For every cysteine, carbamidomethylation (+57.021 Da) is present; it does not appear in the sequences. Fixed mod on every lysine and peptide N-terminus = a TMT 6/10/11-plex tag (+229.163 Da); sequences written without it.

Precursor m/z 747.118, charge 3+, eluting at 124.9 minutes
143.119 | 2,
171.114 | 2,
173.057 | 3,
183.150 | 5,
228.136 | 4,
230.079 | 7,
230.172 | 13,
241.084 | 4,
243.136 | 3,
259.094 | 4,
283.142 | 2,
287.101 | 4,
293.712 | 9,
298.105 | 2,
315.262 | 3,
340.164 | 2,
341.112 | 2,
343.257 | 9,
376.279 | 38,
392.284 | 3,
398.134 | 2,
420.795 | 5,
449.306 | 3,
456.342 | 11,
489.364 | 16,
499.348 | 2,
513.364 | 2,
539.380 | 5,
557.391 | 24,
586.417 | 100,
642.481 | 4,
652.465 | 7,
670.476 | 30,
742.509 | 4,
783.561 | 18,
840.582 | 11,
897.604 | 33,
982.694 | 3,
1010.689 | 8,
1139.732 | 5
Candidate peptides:
1. LLTILGGLEEGGDGVPLK | confident
PTMs: only the fixed ones
Formula: C96[13C]8H177N21[15N]2O30
Calculated mass: 2238.3241 Da
Explained intensity: 92%
Bond coverage: 13 of 17
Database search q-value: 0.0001
Neutral mass: 2238.332 Da
Residues whose order the peaks leave open: E10-D13, G14-V15
Identified fragments:
143.119 | 2 "int LG-CO",
171.114 | 2 "int LG",
173.057 | 3 "int GD",
183.150 | 5 "unassigned",
228.136 | 4 "int LGG",
230.079 | 7 "int GGD",
230.172 | 13 "whole tag",
241.084 | 4 "int EE-H2O",
243.136 | 3 "int LE",
259.094 | 4 "int EE",
283.142 | 2 "unassigned",
287.101 | 4 "int GGDG",
293.712 | 9 "y3 2+",
298.105 | 2 "unassigned",
315.262 | 3 "a1",
340.164 | 2 "unassigned",
341.112 | 2 "unassigned",
343.257 | 9 "b1",
376.279 | 38 "y1",
392.284 | 3 "unassigned",
398.134 | 2 "unassigned",
420.795 | 5 "unassigned",
449.306 | 3 "unassigned",
456.342 | 11 "b2",
489.364 | 16 "y2",
499.348 | 2 "unassigned",
513.364 | 2 "unassigned",
539.380 | 5 "b3-H2O",
557.391 | 24 "b3",
586.417 | 100 "y3",
642.481 | 4 "a4",
652.465 | 7 "b4-H2O",
670.476 | 30 "b4",
742.509 | 4 "y5",
783.561 | 18 "b5",
840.582 | 11 "b6",
897.604 | 33 "b7",
982.694 | 3 "a8",
1010.689 | 8 "b8",
1139.732 | 5 "b9"

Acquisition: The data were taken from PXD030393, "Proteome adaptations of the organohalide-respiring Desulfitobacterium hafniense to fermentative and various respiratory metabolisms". In terms of species, the sample is from Desulfitobacterium hafniense DCB-2. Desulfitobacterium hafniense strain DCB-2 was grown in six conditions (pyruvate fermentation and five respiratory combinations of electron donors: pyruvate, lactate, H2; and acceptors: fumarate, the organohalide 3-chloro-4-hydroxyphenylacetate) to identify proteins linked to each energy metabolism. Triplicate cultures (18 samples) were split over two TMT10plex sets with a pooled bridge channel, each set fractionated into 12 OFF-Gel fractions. The sample: strain: DCB-2; material: cells; extract: OFF-Gel peptide fraction; fraction: 01. Protein cleavage by trypsin. Run on Orbitrap Fusion Lumos, fragmented with HCD.